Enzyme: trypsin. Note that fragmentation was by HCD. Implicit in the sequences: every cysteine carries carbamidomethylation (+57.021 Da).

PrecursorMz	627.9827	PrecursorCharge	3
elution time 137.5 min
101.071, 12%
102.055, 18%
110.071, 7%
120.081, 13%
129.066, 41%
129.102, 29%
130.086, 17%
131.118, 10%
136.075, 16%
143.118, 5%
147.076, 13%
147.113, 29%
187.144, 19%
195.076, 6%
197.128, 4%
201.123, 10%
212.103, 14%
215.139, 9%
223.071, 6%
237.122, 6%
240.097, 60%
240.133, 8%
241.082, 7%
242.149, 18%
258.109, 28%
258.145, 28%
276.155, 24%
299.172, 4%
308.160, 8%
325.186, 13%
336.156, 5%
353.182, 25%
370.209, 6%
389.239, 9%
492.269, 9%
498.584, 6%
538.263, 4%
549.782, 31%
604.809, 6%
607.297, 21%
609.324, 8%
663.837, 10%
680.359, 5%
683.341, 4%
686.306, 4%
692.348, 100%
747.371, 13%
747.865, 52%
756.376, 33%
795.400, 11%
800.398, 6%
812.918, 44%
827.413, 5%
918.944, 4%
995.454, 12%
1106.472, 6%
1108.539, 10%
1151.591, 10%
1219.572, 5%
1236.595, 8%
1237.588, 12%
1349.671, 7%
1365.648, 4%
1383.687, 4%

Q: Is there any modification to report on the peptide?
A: Yes, it bears deamidation on N7.

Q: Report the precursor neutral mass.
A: It comes to 1880.926 Da, via (m/z − 1.00728) × 3.

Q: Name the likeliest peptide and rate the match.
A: EQLQGLN(deam)DRFAGYIEK (99%)

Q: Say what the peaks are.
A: {"147.113": "y1", "276.155": "y2", "389.239": "y3", "609.324": "y5", "680.359": "y6", "492.269": "y8^2", "549.782": "y9^2", "607.297": "y10^2", "663.837": "y11^2", "1383.687": "y12", "692.348": "y12^2", "756.376": "y13^2", "812.918": "y14^2", "258.109": "b2", "129.102": "y1-H2O", "130.086": "y1-NH3", "258.145": "y2-H2O", "683.341": "y12-H2O^2", "747.371": "y13-H2O^2", "747.865": "y13-NH3^2", "240.097": "b2-H2O", "241.082": "b2-NH3", "353.182": "b3-H2O", "538.263": "b5-H2O", "102.055": "a1", "129.066": "int AG", "242.149": "int QL", "299.172": "int LQG", "370.209": "int QLQ", "101.071": "immonium Q", "120.081": "immonium F", "136.075": "immonium Y"}

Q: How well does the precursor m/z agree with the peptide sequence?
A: Taking 627.9829 as the calculated m/z, the error equals -0.3 ppm.

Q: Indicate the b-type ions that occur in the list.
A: b2.